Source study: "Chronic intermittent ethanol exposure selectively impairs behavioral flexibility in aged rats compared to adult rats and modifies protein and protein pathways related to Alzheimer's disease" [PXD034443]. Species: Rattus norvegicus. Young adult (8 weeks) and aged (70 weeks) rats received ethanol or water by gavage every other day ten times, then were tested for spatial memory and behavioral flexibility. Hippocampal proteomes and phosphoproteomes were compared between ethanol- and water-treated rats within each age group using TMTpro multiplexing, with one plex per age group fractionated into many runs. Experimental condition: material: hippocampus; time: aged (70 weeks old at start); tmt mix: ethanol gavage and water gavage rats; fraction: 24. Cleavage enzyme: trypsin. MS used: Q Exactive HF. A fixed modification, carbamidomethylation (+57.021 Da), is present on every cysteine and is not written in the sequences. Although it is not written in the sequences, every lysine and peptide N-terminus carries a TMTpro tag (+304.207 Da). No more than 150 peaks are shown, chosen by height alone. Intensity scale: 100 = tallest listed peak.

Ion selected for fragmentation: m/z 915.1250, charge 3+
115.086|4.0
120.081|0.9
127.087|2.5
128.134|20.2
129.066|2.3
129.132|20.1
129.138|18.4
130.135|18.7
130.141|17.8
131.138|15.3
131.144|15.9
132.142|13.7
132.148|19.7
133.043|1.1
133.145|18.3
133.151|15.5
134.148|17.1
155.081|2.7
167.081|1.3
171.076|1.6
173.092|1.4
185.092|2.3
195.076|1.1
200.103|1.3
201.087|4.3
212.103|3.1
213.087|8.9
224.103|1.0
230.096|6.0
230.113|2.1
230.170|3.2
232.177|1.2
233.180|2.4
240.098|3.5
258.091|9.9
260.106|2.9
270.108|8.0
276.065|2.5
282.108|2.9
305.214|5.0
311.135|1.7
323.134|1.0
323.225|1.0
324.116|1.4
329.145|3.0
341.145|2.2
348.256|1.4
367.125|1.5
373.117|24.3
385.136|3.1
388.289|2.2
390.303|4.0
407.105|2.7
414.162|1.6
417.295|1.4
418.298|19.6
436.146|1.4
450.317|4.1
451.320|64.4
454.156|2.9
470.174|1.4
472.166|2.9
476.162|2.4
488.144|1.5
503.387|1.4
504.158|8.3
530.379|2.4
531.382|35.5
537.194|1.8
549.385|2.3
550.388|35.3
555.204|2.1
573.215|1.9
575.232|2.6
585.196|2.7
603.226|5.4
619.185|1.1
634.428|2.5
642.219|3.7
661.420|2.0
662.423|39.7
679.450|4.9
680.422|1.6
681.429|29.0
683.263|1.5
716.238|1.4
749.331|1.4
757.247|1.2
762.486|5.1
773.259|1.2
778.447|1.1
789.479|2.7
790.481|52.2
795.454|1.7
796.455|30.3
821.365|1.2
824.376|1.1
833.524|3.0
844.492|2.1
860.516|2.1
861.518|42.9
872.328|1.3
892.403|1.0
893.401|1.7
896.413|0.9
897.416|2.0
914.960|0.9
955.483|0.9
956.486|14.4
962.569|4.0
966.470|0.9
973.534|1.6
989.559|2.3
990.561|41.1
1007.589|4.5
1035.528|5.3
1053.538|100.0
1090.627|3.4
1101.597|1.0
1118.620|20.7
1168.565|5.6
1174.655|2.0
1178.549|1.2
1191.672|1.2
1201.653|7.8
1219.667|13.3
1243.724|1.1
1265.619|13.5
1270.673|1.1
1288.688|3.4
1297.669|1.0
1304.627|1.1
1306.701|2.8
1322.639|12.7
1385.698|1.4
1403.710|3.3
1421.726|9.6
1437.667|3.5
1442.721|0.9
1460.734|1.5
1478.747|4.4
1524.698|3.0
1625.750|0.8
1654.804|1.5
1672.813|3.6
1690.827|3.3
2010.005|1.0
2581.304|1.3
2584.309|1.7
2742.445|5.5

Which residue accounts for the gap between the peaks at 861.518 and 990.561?
Peak-to-peak difference 129.043; matches glutamate (E), residue mass 129.043.

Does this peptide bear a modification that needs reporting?
No modifications to list.

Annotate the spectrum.
451.32 = y1 +K, 550.39 = y2 +V, 681.43 = y3 +M, 796.46 = y4 +D, 956.49 = y5 +C, 1053.54 = y6 +P, 1168.57 = y7 +D, 1265.62 = y8 +P, 1322.64 = y9 +G, 1437.67 = y10 +D, 1524.70 = y11 +S, 1625.75 = y12 +T, 418.30 = b1 +L, 531.38 = b2 +L, 662.42 = b3 +M, 790.48 = b4 +Q, 861.52 = b5 +A, 990.56 = b6 +E, 1118.62 = b7 +Q, 1219.67 = b8 +T, 1306.70 = b9 +S, 1421.73 = b10 +D, 1478.75 = b11 +G, 1690.83 = b13 +PD, 778.45 = y4-H2O, 1035.53 = y6-H2O, 1304.63 = y9-H2O, 844.49 = b5-NH3, 973.53 = b6-NH3, 1101.60 = b7-NH3, 1201.65 = b8-H2O, 1288.69 = b9-H2O, 1403.71 = b10-H2O, 1460.73 = b11-H2O, 1672.81 = b13-H2O, 390.30 = a1, 503.39 = a2, 634.43 = a3, 762.49 = a4, 833.52 = a5, 962.57 = a6, 1090.63 = a7, 1191.67 = a8, 127.09 = internal GP-CO, 155.08 = internal GP, 173.09 = internal AE-CO, 185.09 = internal PD-CO, 200.10 = internal QA, 201.09 = internal AE, 212.10 = internal QT-H2O, 213.09 = internal PD, 230.10 = internal PC-CO, 230.11 = internal QT, 258.09 = internal PC, 260.11 = internal MQ, 270.11 = internal DGP, 276.07 = internal CD, 311.14 = internal QAE-H2O, 329.15 = internal QAE, 373.12 = internal DPC, 385.14 = internal DGPD, 407.11 = internal CDM, 488.14 = internal DPCD, 504.16 = internal PCDM, 585.20 = internal PDPCD, 603.23 = internal PCDMV, 716.24 = internal PDPCDM, 133.04 = Imm-C(cam), 305.21 = whole tag, 128.13 = tag reporter, 129.13 = tag reporter, 129.14 = tag reporter, 130.14 = tag reporter, 130.14 = tag reporter, 131.14 = tag reporter, 131.14 = tag reporter, 132.14 = tag reporter, 132.15 = tag reporter, 133.15 = tag reporter, 133.15 = tag reporter, 134.15 = tag reporter

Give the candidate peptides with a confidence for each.
LLMQAEQTSDGPDPCDMVK - 99%

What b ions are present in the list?
b1, b2, b3, b4, b5, b6, b7, b8, b9, b10, b11 and b13.

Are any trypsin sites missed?
None were missed.